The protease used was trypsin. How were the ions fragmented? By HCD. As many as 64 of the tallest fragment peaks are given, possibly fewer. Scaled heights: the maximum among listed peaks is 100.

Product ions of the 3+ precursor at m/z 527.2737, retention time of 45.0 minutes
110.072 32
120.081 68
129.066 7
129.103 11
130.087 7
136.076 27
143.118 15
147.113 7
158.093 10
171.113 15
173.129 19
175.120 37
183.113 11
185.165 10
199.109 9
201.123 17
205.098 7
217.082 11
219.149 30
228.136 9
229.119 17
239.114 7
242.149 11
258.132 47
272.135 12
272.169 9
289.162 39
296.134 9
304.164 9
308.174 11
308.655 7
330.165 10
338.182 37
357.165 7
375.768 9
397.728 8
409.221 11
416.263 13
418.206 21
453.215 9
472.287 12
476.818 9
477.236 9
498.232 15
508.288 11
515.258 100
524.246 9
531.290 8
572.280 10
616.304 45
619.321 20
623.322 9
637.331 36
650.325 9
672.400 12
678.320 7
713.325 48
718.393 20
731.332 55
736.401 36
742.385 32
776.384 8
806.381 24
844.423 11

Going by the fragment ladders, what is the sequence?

The precursor's neutral mass is 1578.799 Da, given m/z 527.2737 and charge 3+.

y ladder, starting at 19.018 for water plus a proton, read from the C-terminus:
y1 175.120: +156.102 = R
y2 289.162: +114.042 = N
y3 418.206: +129.044 = E
y4 515.258: +97.052 = P
y5 616.304: +101.046 = T
y6 731.332: +115.028 = D
y7 844.423: +113.091 = L/I
Remaining mass between the last y ion and MH+: 735.38 = an unresolved gap

b ions, from the N-terminus, starting at a proton (1.007):
b2 171.113: +170.106 = a gap (could be A + V, or G + L/I, in either order)
b3 308.174: +137.061 = H
b4 409.221: +101.047 = T
b5 508.288: +99.067 = V
b6 637.331: +129.043 = E
b7 736.401: +99.070 = V

The steps fix (170.106 Da)HTVEVLDTPENR, where a mass stands for residues that they leave open. Any L could be I.

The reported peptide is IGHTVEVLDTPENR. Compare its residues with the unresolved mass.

- IG: calculated 170.106, observed 170.106
Its calculated mass is 1578.800 Da, and the precursor gives 1578.799.

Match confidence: very high
Assigned peaks:
110.072,imm(H)
143.118,a2
158.093,y1-NH3
171.113,b2
173.129,int(TV-CO)
175.120,y1
183.113,int(TV-H2O)
199.109,int(TP)
201.123,int(TV)
217.082,int(DT)
229.119,int(VE)
239.114,int(HT)
258.132,y4++
272.135,y2-NH3
289.162,y2
296.134,int(GHT)
308.174,b3
308.655,y5++
330.165,int(TVE)
338.182,int(HTV)
357.165,y6-H2O++
409.221,b4
418.206,y3
498.232,y4-NH3
508.288,b5
515.258,y4
616.304,y5
619.321,b6-H2O
637.331,b6
713.325,y6-H2O
718.393,b7-H2O
731.332,y6
736.401,b7
844.423,y7